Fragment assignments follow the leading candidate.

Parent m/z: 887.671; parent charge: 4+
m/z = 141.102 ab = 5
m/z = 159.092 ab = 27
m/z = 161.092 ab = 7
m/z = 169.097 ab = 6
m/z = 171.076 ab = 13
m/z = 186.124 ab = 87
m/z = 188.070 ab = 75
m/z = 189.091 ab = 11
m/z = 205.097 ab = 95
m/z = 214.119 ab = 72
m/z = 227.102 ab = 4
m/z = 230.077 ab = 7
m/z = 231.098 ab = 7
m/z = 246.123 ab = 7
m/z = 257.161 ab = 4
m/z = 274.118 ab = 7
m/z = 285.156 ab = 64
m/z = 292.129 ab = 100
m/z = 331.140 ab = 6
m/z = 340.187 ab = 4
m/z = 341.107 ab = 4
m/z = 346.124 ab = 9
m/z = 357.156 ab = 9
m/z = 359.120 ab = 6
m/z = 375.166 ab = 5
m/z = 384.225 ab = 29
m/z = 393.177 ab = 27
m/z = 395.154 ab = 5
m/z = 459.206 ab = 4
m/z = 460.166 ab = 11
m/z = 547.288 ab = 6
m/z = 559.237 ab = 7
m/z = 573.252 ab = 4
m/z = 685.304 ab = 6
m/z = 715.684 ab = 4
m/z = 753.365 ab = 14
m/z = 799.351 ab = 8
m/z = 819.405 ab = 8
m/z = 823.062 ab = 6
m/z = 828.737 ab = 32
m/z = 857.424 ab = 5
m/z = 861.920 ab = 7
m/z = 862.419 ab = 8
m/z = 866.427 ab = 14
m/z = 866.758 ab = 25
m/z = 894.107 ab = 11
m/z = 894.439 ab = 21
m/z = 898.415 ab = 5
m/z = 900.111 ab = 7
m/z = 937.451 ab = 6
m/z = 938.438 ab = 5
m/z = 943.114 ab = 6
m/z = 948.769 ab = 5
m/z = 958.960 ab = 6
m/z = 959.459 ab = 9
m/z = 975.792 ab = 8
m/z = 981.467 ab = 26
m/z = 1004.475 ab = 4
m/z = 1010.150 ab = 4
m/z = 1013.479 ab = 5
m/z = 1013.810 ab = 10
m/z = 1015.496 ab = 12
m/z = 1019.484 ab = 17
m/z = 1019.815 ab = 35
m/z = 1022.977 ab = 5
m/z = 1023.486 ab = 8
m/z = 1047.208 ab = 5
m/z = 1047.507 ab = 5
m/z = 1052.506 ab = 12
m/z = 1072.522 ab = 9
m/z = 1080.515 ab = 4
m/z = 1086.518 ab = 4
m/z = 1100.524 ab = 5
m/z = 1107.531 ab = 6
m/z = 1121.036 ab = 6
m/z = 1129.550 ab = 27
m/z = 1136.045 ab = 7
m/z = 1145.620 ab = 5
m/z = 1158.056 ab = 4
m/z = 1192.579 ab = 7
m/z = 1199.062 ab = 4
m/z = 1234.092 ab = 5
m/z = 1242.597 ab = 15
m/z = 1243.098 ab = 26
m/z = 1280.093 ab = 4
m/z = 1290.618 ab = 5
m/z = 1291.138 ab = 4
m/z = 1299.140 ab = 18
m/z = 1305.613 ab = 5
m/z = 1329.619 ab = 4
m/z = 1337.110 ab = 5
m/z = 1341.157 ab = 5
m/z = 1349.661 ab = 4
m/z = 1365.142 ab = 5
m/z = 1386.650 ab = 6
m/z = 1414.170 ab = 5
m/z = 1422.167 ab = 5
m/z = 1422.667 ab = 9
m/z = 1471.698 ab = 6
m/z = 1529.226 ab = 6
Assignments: 159.09 -> immonium W, 186.12 -> a2, 205.10 -> y1, 214.12 -> b2, 227.10 -> internal-PE, 230.08 -> internal-DN, 231.10 -> internal-TE, 257.16 -> a3, 274.12 -> y2-H2O, 285.16 -> b3, 292.13 -> y2, 340.19 -> internal-PEL, 341.11 -> internal-EDN-H2O, 346.12 -> internal-TED, 359.12 -> internal-EDN, 375.17 -> y3-H2O, 384.23 -> b4, 393.18 -> y3, 459.21 -> internal-LTED, 460.17 -> internal-TEDN, 547.29 -> b5, 685.30 -> internal-PELTED, 753.37 -> b22+++, 828.74 -> b24+++, 861.92 -> b17++, 862.42 -> b17++ 13C, 866.43 -> b25+++, 866.76 -> b25+++ 13C, 900.11 -> b26+++, 938.44 -> y26+++, 943.11 -> b27+++, 958.96 -> b19++, 959.46 -> b19++ 13C, 981.47 -> b28+++, 1015.50 -> b20++, 1019.48 -> b29+++, 1019.82 -> b29+++ 13C, 1052.51 -> b30+++, 1072.52 -> b21++, 1121.04 -> b22-NH3++, 1129.55 -> b22++, 1234.09 -> b24-NH3++, 1242.60 -> b24++, 1243.10 -> b24++ 13C, 1290.62 -> b25-NH3++, 1299.14 -> b25++, 1341.16 -> b26-NH3++, 1349.66 -> b26++, 1414.17 -> b27++, 1471.70 -> b28++
Proposed peptide: NVAVYSTGKDKQGSTADGHINNPELTEDNVTSW
Confidence in the match: 99%
Mods: none | Chemical formula: C150H231N43O57 | Calculated mass: 3546.6499 Da | Explained intensity: 71% | Backbone bonds with an ion: 19 of 32 | Protein's organism: Akkermansia muciniphila | Stretches of unproven order: N1-V2, S6-T7, G8-D17, G18-H19, P23-E24

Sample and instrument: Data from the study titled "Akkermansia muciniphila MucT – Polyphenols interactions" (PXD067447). Sampled organism(s): Akkermansia muciniphila ATCC BAA-835. The sample: strain: MucT (ATCC BAA-835); material: cells; medium: basal medium; treatment: vehicle control; time: 12 h. Peptides were generated by digestion with trypsin. Setup: Orbitrap Exploris 480, HCD.